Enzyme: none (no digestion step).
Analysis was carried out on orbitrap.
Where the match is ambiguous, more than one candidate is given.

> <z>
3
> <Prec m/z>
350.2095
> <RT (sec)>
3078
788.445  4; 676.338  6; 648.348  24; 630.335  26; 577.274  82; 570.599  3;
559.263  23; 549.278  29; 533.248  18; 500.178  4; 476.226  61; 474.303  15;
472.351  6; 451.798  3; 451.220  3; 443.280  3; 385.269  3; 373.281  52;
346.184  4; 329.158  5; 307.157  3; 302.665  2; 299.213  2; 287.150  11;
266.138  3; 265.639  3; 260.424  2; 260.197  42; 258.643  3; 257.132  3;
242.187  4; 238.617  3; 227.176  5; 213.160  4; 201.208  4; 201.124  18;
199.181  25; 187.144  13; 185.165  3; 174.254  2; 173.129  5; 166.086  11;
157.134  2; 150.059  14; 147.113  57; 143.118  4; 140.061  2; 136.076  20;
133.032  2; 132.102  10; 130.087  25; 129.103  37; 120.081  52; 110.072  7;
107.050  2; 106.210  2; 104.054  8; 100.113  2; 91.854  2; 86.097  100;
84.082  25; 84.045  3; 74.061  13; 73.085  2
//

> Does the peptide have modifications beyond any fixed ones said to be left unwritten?
No, nothing to report.

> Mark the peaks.
147.113 [y1], 74.061 [y1++], 260.197 [y2], 373.281 [y3], 187.144 [y3++], 472.351 [y4], 476.226 [b4], 238.617 [b4++], 577.274 [b5], 676.338 [b6], 129.103 [y1-H2O], 130.087 [y1-NH3], 242.187 [y2-H2O], 287.150 [b2-NH3], 559.263 [b5-H2O], 549.278 [a5], 648.348 [a6], 173.129 [int TV-CO], 185.165 [int VL-CO], 199.181 [int LL-CO], 201.124 [int TV], 213.160 [int VL], 227.176 [int LL], 329.158 [int RGD], 84.082 [immonium K-NH3], 86.097 [immonium L/I], 120.081 [immonium F]

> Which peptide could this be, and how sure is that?
FRGDTVLLK, 99%

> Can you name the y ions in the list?
y1, y2, y3 and y4.

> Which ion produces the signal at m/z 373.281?
m/z 373.281 = y3; the last 3 residues (LLK), charge 1+.

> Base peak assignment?
The peak at m/z 86.097 is the ion immonium L/I, which here means the immonium ion of leucine or isoleucine.

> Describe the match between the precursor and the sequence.
-1.0 ppm, based on a calculated m/z of 350.2098.